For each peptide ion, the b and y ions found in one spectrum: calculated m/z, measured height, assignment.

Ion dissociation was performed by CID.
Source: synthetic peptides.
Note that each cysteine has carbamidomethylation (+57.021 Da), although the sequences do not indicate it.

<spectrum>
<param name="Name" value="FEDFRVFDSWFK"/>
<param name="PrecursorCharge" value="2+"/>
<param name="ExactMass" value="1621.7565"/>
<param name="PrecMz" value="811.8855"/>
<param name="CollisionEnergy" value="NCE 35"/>
<Mz>277.118 294.181 392.145 397.695 415.198 471.229 480.261 528.743 539.214 567.293 572.259 616.317 665.299 673.830 682.320 695.315 738.351 738.833 794.383 829.388 928.456 941.452 1056.479 1084.557 1143.510 1231.626 1329.590 1346.653 1475.695 1476.658</Mz>
<rel_int>2 12 2 1 1 1 4 1 1 71 1 75 16 18 6 5 3 3 13 3 5 6 100 2 10 2 22 1 1 17</rel_int>
<ion>"b2" "y2" "b3" "b6 2+" "y6 2+" "b7 2+" "y3" "b8 2+" "b4" "y4" "b9 2+" "y9 2+" "b10 2+" "y10 2+" "y5" "b5" "y11 2+" "b11 2+" "b6" "y6" "y7" "b7" "b8" "y8" "b9" "y9" "b10" "y10" "y11" "b11"</ion>
</spectrum>

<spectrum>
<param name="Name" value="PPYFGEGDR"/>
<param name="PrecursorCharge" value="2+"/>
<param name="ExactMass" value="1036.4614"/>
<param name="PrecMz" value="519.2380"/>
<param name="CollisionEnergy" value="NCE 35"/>
<Mz>175.119 195.113 267.119 290.146 340.654 347.167 358.176 422.185 470.712 476.210 505.245 533.231 562.266 680.300 691.309 748.330 843.363 863.357 940.416</Mz>
<rel_int>11 3 1 1 1 11 4 2 100 3 6 27 1 42 10 1 26 34 43</rel_int>
<ion>"y1" "b2" "y5 2+" "y2" "y6 2+" "y3" "b3" "y7 2+" "y8 2+" "y4" "b4" "y5" "b5" "y6" "b6" "b7" "y7" "b8" "y8"</ion>
</spectrum>

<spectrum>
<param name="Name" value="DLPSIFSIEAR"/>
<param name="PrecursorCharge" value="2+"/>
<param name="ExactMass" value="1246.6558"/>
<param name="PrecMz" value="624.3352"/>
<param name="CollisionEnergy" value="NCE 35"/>
<Mz>175.119 229.118 246.156 288.161 326.171 361.695 375.199 413.203 418.237 488.283 510.280 526.287 566.822 575.315 673.356 722.383 760.388 835.467 873.472 922.499 1002.514 1019.552 1073.551 1132.636</Mz>
<rel_int>1 1 1 1 1 1 1 1 1 2 100 11 2 4 2 25 1 2 1 1 1 5 1 1</rel_int>
<ion>"y1" "b2" "y2" "y5 2+" "b3" "y6 2+" "y3" "b4" "y7 2+" "y4" "y9 2+" "b5" "y10 2+" "y5" "b6" "y6" "b7" "y7" "b8" "y8" "b9" "y9" "b10" "y10"</ion>
</spectrum>

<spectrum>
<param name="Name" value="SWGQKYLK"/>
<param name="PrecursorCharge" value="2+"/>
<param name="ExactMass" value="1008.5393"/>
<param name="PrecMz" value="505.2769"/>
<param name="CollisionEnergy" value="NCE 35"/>
<Mz>147.113 260.197 274.119 276.181 294.150 331.140 340.211 368.721 423.260 432.224 459.199 461.761 551.355 587.294 679.414 736.435 750.357 863.441 922.515</Mz>
<rel_int>2 4 26 1 1 2 1 7 9 1 3 11 5 2 5 100 6 20 1</rel_int>
<ion>"y1" "y2" "b2" "y4 2+" "b5 2+" "b3" "y5 2+" "y6 2+" "y3" "b7 2+" "b4" "y7 2+" "y4" "b5" "y5" "y6" "b6" "b7" "y7"</ion>
</spectrum>